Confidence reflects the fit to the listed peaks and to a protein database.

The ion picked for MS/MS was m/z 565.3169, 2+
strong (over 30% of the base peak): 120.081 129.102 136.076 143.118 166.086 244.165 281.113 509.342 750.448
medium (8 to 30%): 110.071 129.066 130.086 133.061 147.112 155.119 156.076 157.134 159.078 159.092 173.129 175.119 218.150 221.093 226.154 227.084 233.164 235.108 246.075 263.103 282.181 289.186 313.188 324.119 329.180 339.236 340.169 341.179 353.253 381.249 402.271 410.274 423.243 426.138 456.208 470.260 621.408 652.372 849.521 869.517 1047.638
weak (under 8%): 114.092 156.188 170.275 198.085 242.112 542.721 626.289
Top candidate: KPIAVPSGVDF
Posterior probability: 99%
Formula: C53H84N12O15; Calculated monoisotopic mass: 1128.6179 Da; Mass error: +1.2 ppm; Explained intensity: 42%; Bonds covered: 7 of 10; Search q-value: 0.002; Neutral mass: 1128.619 Da; Specificity: one end was not made by the enzyme
Matched peaks: 120.081 (immonium F) | 166.086 (y1) | 509.342 (b5) | 281.113 (y2) | 750.448 (b8) | 263.103 (y2-H2O) | 282.181 (int PIA) | 410.274 (b4) | 456.208 (int PSGVD) | 849.521 (b9) | 339.236 (b3) | 226.154 (b2) | 381.249 (int PIAV) | 341.179 (int VPSG) | 242.112 (int PSG)

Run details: Digestion: trypsin. Precursors were fragmented using HCD; instrument: Q Exactive HF.